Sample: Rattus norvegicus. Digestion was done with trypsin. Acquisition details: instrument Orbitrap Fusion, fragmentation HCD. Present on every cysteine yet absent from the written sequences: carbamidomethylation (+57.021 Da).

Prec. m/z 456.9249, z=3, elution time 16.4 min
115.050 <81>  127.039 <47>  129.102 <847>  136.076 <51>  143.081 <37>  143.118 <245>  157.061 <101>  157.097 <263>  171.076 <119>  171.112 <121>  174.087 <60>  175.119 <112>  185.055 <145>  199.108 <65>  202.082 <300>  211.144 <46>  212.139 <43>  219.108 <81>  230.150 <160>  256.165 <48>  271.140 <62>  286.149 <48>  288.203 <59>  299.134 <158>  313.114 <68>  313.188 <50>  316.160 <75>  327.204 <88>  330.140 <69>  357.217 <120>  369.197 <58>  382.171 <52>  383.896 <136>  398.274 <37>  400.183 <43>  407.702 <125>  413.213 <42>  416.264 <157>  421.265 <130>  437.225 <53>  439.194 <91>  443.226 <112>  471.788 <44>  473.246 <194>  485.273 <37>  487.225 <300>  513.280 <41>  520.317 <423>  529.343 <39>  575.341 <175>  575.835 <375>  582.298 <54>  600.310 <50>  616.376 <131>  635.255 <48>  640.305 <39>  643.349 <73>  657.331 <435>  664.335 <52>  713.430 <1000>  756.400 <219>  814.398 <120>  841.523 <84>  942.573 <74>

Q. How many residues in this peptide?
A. 12 residues in total.

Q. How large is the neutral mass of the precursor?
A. Taking the proton mass 1.00728 off the m/z and then multiplying by 3 gives 1367.753 Da.

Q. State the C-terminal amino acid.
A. R (arginine).

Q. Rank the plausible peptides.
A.
1. SNQPTKPSLQLR [secure, 99%]

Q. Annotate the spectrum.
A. 171.112 [internal-PT-CO], 174.087 [a2], 175.119 [y1], 185.055 [b2-NH3], 199.108 [internal-PT], 202.082 [b2], 212.139 [internal-TK-H2O], 230.150 [internal-TK], 288.203 [y2], 313.114 [b3-NH3], 313.188 [internal-KPS], 327.204 [internal-PTK], 330.140 [b3], 357.217 [y6^2+], 416.264 [y3], 421.265 [y7^2+], 471.788 [y8^2+], 520.317 [y9^2+], 529.343 [y4], 575.341 [y10-H2O^2+], 575.835 [y10-NH3^2+], 616.376 [y5], 713.430 [y6], 841.523 [y7], 942.573 [y8]

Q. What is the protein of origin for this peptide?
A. Collagen alpha-3(VI) chain (Col6a3, A0A8I6AHL9), residues 2513 to 2524; the same sequence is also encoded elsewhere (other genes: 1).

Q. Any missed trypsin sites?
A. The peptide contains none.

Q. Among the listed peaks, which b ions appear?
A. b2 and b3.

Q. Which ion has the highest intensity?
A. Identity of m/z 713.430: y6 - the last 6 residues (PSLQLR), charge 1+.